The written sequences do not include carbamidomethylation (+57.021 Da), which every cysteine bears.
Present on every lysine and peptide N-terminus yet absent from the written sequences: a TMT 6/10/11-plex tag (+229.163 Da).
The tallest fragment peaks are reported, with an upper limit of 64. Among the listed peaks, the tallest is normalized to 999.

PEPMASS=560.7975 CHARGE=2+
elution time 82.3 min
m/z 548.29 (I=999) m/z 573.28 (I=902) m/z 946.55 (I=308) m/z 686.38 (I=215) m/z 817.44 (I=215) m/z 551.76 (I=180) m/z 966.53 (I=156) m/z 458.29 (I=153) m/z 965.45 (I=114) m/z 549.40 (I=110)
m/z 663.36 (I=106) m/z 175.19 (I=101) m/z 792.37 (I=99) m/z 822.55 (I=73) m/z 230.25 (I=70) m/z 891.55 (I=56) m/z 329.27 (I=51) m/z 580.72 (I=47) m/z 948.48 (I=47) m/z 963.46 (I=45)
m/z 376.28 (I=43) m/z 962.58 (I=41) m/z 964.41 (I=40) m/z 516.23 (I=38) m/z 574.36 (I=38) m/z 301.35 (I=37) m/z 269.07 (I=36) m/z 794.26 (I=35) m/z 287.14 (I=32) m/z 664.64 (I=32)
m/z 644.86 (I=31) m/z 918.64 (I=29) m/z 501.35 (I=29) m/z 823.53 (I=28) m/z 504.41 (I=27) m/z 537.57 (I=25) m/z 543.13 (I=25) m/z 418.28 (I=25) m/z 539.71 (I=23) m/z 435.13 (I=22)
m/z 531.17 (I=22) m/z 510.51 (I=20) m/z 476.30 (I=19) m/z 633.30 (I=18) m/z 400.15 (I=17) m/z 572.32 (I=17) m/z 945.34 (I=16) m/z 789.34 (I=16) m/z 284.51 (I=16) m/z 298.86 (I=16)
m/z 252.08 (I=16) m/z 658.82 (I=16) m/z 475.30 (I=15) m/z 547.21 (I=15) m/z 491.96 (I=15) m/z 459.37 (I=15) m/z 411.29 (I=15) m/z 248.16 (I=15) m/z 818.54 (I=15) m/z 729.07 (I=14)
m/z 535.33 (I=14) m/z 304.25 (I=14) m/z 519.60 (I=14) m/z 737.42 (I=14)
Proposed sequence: VQ[Deamidated]DLMER (confident)
Formula: C44[13C]4H82N11[15N]O16S; Backbone bonds with an ion: 6 of 6; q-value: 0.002; Protein: 40S ribosomal protein S9-2 (PAPYR_5108, A0ABQ8UIJ8); Location: 98-104; Measured neutral mass: 1119.580 Da; Stretches of unproven order: none
Ions assigned:
  175.19 y1
  287.14 y2-NH3
  301.35 a1
  329.27 b1
  418.28 y3-NH3
  435.13 y3
  458.29 b2
  459.37 b2 13C
  531.17 y4-NH3
  548.29 y4
  549.40 y4 13C
  551.76 precursor-H2O 2+
  573.28 b3
  574.36 b3 13C
  663.36 y5
  686.38 b4
  792.37 y6
  817.44 b5
  818.54 b5 13C
  946.55 b6

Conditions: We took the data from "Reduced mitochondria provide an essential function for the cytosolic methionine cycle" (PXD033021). The sample was taken from Paratrimastix pyriformis. The sample: material: cells; tmt channels: differential centrifugation subcellular fractions (LOPIT). The proteins had been digested by trypsin. Note that the data were acquired on Orbitrap Fusion with CID fragmentation. Fragment m/z values are accurate only to about 0.5.